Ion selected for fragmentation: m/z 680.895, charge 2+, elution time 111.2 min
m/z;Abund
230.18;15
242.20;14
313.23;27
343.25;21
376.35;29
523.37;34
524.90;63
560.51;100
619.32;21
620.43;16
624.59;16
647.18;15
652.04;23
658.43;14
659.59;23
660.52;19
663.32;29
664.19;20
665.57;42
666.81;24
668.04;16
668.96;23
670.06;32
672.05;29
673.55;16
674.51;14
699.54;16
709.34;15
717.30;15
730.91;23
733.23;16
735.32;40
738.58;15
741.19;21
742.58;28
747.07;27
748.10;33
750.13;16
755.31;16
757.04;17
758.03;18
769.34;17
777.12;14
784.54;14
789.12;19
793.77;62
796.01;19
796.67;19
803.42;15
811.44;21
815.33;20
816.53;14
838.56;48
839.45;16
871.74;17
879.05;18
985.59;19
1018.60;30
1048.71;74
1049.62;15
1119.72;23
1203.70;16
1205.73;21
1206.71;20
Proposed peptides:
#1 LQAPIWEFK[TMT6plex] - 0.99
Mods: a TMT 6/10/11-plex tag on K9 | Chemical formula: C64[13C]4H102N13[15N]O15 | Theoretical neutral mass: 1359.7754 Da | Matched intensity: 33% | Cleavages seen: 6 of 8 | Neutral mass: 1359.775 Da | Order taken from the database: P4-I5, E7-F8
Assignments: 560.51 y7^2, 1048.71 y6, 524.90 y6^2, 838.56 y4, 523.37 y2 or b5, 376.35 y1, 672.05 parent-H2O^2, 313.23 b3, 1119.72 y7, 985.59 b8, 624.59 y8^2, 839.45 y4 iso1, 1049.62 y6 iso1, 709.34 b6, 242.20 b2

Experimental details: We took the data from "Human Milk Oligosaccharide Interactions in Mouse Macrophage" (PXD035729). Sampled organism(s): Mus musculus. Conditions of this sample: strain: RAW 264.7; material: macrophage cells; extract: streptavidin enrichment of probe-crosslinked proteins. Enzyme used for proteolysis: trypsin. Acquired with CID fragmentation. Fragment masses are of low resolution, good to about 0.5 m/z.